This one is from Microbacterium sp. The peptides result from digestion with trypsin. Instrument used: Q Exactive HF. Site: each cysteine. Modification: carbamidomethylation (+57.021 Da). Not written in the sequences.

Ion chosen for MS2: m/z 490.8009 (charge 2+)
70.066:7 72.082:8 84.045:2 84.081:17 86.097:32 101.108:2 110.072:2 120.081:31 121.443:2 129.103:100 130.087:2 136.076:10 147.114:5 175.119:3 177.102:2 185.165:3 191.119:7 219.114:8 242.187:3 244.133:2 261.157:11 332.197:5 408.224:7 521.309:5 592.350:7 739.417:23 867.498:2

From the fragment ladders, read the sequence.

Neutral mass 979.587 Da (precursor m/z 490.8009, 2+).

Here is the y series, read from the C-terminus and starting from water plus a proton (19.018):
y1 147.114: +128.096 = K
y2 261.157: +114.043 = N
y3 408.224: +147.067 = F
y4 521.309: +113.085 = L/I
y5 592.350: +71.041 = A
y6 739.417: +147.067 = F
Delta mass, final y ion to intact peptide (MH+): 241.18 = perhaps K + L/I (order unknown)

So far the sequence reads [241.18 Da]FALFNK, with masses in place of the unread parts. I and L are not distinguished.

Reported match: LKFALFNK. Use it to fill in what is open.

Gap 241.18 -> LK (241.179)
Whole peptide: calculated 979.585 Da, measured 979.587.

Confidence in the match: 99%
Labelled peaks:
imm K-NH3: 84.081
imm L/I: 86.097
imm K: 101.108
imm F: 120.081
y1-H2O: 129.103
y1-NH3: 130.087
y1: 147.114
internal FA-CO: 191.119
internal FA: 219.114
b2: 242.187
y2-NH3: 244.133
y2: 261.157
internal FAL: 332.197
y3: 408.224
y4: 521.309
y5: 592.350
y6: 739.417